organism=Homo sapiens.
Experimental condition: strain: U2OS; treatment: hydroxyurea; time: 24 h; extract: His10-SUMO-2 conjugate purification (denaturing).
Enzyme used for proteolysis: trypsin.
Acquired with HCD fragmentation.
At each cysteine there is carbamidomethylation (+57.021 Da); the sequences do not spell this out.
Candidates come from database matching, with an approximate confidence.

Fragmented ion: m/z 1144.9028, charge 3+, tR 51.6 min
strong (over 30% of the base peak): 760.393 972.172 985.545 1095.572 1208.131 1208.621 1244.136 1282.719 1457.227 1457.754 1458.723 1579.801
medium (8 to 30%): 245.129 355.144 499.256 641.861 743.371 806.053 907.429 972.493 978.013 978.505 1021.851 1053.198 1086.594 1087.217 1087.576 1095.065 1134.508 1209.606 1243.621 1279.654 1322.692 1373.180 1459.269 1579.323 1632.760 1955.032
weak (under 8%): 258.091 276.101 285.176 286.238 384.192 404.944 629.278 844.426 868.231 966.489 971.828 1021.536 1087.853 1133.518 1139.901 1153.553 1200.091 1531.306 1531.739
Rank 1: (carb)-MTPFPATSAAPEPHPSTSTAQPVTPKPTSQATR
How sure: 0.90
Runners-up: none in contention
PTMs: carbamylation on the N-terminus
Molecular formula: C148H234N42O50S
Bonds covered: 12 of 32
Protein match: Mediator of DNA damage checkpoint protein 1 (MDC1, Q14676)
Protein positions: 1115-1147
Order not fixed by the main ion series: M1-T2, P3-F4, P5-A6, S8-A9, P11-E12, P13-H14, P15-Q21, P22-V23, P25-K26, P27-R33
Assignments:
1095.572  y21^2 iso1
1282.719  y12
985.545  y9
1208.131  y23^2
1457.227  y29^2
760.393  y7
1086.594  y10
641.861  y12^2
1095.065  y21^2
499.256  internal PATSAA
978.505  y19^2 iso1
1053.198  y31^3
743.371  y7-NH3
1322.692  y26^2
1373.180  y27^2
978.013  y19^2
1243.621  y24^2
355.144  b3-H2O
1955.032  y19
1579.323  y31^2
276.101  b2
258.091  b2-H2O